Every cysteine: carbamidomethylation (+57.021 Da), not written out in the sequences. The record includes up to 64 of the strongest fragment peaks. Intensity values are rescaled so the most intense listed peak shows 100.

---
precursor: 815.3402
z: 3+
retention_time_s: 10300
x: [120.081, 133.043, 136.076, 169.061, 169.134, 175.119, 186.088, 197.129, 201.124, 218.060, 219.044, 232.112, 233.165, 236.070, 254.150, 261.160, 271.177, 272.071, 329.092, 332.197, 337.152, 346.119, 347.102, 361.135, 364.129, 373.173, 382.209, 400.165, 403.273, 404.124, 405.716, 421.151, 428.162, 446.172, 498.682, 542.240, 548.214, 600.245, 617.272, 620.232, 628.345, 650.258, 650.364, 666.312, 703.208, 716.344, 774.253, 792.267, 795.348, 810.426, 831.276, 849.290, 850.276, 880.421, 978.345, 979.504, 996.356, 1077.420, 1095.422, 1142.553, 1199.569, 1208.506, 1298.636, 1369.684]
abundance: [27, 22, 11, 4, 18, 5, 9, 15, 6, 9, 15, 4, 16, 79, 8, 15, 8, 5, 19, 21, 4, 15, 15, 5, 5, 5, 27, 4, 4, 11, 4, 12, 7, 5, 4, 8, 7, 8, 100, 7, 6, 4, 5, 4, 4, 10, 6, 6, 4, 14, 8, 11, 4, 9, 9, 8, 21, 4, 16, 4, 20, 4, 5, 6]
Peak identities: 120.081 is immonium F, 133.043 is immonium C(cam), 169.061 is b2-18, 169.134 is int VP-28, 186.088 is int GQ, 197.129 is int VP, 201.124 is int LS, 218.060 is y2-18, 236.070 is y2, 254.150 is int PVG, 329.092 is b3-18, 346.119 is y3-18, 347.102 is b3, 361.135 is int SGDT, 364.129 is y3, 373.173 is int LSGD, 382.209 is int PVGQ, 404.124 is y4-17, 421.151 is y4, 428.162 is b4-18, 446.172 is b4, 542.240 is int PVGQC, 600.245 is y6-17, 617.272 is y6, 716.344 is y7, 774.253 is b7-18, 792.267 is b7, 831.276 is b8-18, 849.290 is b8, 978.345 is b9-18, 996.356 is b9, 1077.420 is b10-18, 1095.422 is b10, 1208.506 is b11
Best candidate: EGCVCDAGFVLSGDTCVPVGQCG (confident, 99%)
Elemental formula: C98H154N28O37S4
Theoretical neutral mass: 2442.9913 Da
Error: +3.1 ppm
Matched intensity: 70%
Backbone bonds with an ion: 12 of 22
Protein's organism: Homo sapiens

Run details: This sample is of Homo sapiens origin. Conditions of this sample: material: colorectal tissue, microdissected cells (FFPE); clinical group: adenoma. MS/MS fragmentation: HCD.